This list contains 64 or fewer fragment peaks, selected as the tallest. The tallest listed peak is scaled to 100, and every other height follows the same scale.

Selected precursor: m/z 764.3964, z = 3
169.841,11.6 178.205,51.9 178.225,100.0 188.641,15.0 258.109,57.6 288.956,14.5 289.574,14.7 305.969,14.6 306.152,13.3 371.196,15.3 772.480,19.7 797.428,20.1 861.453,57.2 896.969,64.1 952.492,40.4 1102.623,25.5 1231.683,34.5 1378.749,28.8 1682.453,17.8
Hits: no confident match

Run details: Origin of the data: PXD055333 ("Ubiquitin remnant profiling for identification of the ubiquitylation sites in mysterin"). In terms of species, the sample is from Homo sapiens. Recorded for this sample: strain: HEK293T; material: cells; extract: K-ε-GG ubiquitin remnant peptide enrichment. Peptides were produced with trypsin as the protease. For these measurements the instrument was Orbitrap Fusion Lumos and fragmentation was done by HCD.